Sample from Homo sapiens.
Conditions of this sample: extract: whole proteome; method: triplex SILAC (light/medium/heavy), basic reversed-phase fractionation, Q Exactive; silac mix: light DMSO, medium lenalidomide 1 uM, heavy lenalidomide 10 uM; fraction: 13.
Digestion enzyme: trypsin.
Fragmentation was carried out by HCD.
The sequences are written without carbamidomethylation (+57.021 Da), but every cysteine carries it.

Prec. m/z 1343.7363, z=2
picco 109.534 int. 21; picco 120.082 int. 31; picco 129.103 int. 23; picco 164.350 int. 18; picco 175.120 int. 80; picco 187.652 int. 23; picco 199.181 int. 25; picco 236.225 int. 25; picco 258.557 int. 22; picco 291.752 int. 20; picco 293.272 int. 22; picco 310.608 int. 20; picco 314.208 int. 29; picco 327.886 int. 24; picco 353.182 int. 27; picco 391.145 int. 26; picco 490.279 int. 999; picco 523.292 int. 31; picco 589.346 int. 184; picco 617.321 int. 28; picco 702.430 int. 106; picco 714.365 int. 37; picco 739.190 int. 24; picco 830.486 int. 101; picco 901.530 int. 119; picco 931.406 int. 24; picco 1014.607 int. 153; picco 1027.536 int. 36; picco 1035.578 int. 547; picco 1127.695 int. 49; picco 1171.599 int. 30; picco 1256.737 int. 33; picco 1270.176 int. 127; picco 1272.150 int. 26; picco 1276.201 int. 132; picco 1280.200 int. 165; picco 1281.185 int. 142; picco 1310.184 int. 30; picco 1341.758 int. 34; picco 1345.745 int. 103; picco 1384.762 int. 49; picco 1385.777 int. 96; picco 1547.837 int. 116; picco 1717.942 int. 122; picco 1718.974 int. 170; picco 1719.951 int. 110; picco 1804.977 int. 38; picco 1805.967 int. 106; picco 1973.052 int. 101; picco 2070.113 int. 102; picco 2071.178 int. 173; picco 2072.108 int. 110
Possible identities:
- LLSTDSPPASGLYQEILAQLVPFAR (99%)
Chemical formula: C123H196N30O37
Explained intensity: 61%
Bond coverage: 15 of 24
Protein's organism: Homo sapiens
Fragment annotation: y4 at 490.279, y19^2 at 1035.578, y5 at 589.346, y9 at 1014.607, y15 at 1717.942, y8 at 901.530, y13 at 1547.837, y6 at 702.430, y19 at 2070.113, y7 at 830.486, y18 at 1973.052, y1 at 175.120, y10 at 1127.695, y16 at 1804.977, b7 at 714.365, y11 at 1256.737, imm(F) at 120.082, b3 at 314.208, b6 at 617.321, internal SPPA at 353.182, internal STDS at 391.145, a2 at 199.181